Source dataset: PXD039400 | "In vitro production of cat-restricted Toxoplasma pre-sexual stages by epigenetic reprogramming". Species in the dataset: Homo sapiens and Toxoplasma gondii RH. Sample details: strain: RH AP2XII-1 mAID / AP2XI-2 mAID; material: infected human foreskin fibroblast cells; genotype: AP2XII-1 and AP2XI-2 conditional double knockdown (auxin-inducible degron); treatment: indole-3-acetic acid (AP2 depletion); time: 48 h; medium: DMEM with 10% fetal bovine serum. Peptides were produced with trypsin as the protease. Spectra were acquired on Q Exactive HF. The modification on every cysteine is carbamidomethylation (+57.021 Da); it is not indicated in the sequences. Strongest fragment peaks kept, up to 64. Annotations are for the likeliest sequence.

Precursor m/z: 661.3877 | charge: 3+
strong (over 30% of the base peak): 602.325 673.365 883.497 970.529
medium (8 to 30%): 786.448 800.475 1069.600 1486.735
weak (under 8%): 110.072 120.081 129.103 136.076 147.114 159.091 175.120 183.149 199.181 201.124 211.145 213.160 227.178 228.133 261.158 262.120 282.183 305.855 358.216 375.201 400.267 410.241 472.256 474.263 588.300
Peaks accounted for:
175.120: y1 +R
375.201: y3 +AE
474.263: y4 +V
602.325: y6 +GA
673.365: y7 +A
786.448: y8 +L
883.497: y9 +P
970.529: y10 +S
1069.600: y11 +V
800.475: b8
183.149: internal PL-28
211.145: internal PL
213.160: internal LV
228.133: internal NL
262.120: internal FN
282.183: internal PLA
410.241: internal PLAGA
120.081: imm F
Best hit: AAFNLALVLVSPLAGAVAER
Assignment confidence: secure
Mods: none; Explained intensity: 87%; Bond coverage: 10 of 19; Source protein: Ion-transport protein yf putative (BN1205_094290, B6KA89); Residues whose order the peaks leave open: A1-V8, G15-A16, A18-E19